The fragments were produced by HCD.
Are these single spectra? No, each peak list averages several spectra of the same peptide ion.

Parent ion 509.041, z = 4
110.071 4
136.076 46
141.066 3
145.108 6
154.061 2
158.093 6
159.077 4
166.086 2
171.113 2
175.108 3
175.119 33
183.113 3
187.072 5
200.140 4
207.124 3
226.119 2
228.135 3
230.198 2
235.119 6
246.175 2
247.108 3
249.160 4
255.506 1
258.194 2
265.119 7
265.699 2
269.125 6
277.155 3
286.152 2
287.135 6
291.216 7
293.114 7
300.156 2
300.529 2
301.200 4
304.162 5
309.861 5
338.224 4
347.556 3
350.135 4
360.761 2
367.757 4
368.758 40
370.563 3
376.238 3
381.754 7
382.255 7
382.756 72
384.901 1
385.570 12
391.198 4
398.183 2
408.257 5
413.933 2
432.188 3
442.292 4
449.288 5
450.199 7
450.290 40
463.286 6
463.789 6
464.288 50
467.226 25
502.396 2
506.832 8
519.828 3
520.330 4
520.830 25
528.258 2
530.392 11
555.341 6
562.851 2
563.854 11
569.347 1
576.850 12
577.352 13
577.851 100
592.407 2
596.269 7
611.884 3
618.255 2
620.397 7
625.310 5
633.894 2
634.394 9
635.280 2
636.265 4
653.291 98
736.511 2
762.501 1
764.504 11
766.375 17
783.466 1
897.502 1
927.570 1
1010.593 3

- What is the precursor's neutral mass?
  Taking the proton mass 1.00728 off the m/z and then multiplying by 4 gives 2032.135 Da.

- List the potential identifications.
  (+144.10)-LK(+144.10)PHYLNILGEYER
Conf.: secure
Could also be: none

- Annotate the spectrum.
  H immonium: 110.071
Y immonium: 136.076
tag ion: 145.108
y(1)-NH3: 158.093
internal-GE-CO: 159.077
internal-LG: 171.113
y(1): 175.119
internal-GE: 187.072
internal-LN-CO: 200.140
internal-PH-CO: 207.124
internal-LN: 228.135
a(1): 230.198
internal-PH: 235.119
internal-YL-CO: 249.160
b(4)+++: 255.506
b(1): 258.194
internal-EY-CO: 265.119
b(2)++: 265.699
internal-YL: 277.155
y(2)-H2O: 286.152
y(2)-NH3: 287.135
internal-EY: 293.114
internal-LGE: 300.156
y(2): 304.162
b(5)+++: 309.861
b(6)+++: 347.556
internal-GEY: 350.135
b(4)++: 382.756
b(7)+++: 385.570
internal-YLN: 391.198
internal-PHY: 398.183
y(3)-NH3: 450.199
b(5)++: 464.288
y(3): 467.226
a(2): 502.396
b(6)++: 520.830
internal-HYLN: 528.258
b(2): 530.392
b(7)++: 577.851
y(4): 596.269
internal-PHYLN: 625.310
b(8)++: 634.394
y(5)-H2O: 635.280
y(5)-NH3: 636.265
y(5): 653.291
a(4): 736.511
b(4): 764.504
y(6): 766.375
b(5): 927.570

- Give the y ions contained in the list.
  y1, y2, y3, y4, y5 and y6.